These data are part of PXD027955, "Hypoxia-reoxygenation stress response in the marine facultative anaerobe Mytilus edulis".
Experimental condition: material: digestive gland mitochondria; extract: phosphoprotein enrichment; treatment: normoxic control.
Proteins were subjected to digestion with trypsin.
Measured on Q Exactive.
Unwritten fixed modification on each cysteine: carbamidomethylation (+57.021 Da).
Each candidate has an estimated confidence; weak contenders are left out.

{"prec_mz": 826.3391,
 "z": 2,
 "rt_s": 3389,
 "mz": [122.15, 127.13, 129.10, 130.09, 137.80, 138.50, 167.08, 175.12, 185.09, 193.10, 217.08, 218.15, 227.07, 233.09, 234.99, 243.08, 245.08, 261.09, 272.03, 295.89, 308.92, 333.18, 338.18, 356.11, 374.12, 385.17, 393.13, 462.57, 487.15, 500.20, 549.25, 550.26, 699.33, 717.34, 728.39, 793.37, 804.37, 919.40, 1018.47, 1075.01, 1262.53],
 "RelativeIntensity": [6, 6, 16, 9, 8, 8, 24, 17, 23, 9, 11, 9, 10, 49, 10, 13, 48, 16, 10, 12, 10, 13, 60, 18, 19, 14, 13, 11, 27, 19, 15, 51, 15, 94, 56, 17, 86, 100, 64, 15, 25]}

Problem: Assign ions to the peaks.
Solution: 218.15 (y2 +AK); 333.18 (y3 +D); 549.25 (y5 +TD); 717.34 (y7 +PA); 804.37 (y8 +S); 919.40 (y9 +D); 1018.47 (y10 +V); 1262.53 (y12 +DE); 261.09 (b2 +EM); 129.10 (y1-H2O); 130.09 (y1-NH3); 699.33 (y7-H2O); 243.08 (b2-H2O); 487.15 (b4-H2O); 233.09 (a2); 167.08 (SP-H2O internal); 185.09 (SP internal); 217.08 (TD internal); 227.07 (ED-H2O internal); 245.08 (ED internal); 356.11 (EDE-H2O internal); 374.12 (EDE internal); 385.17 (PATD internal); 500.20 (PATDD internal)

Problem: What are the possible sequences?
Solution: EMEDEVDSPATDDAK (99%)